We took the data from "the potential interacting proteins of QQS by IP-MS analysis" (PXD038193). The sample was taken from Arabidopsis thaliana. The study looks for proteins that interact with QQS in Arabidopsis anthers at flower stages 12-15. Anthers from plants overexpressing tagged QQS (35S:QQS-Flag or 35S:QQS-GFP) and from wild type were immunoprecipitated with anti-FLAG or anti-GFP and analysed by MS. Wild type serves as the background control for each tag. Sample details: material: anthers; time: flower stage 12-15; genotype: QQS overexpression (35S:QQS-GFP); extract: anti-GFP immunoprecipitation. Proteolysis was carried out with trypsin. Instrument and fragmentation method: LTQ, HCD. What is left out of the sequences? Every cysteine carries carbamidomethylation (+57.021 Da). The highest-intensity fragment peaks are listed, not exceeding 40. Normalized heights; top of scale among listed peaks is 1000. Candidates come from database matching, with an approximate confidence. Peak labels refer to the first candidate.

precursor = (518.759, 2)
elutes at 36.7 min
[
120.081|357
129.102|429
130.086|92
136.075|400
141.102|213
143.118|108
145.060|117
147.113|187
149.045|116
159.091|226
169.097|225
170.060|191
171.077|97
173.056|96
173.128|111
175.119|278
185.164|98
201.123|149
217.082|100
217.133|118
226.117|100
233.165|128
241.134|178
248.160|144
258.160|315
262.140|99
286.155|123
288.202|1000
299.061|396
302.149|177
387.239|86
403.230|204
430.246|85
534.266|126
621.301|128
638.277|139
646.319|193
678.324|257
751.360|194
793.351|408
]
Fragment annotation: y1 +K 147.113 | y2 +D 262.140 | y5 +FND 638.277 | y6 +I 751.360 | b2 +WV 286.155 | y1-H2O 129.102 | y1-NH3 130.086 | a2 258.160 | immonium F 120.081 | immonium W 159.091
ID: WVIFNDDK, probability 99%
Elemental formula: C49H69N11O14 | Calculated mass: 1035.5025 Da | Intensity explained: 26% | Bonds covered: 4 of 7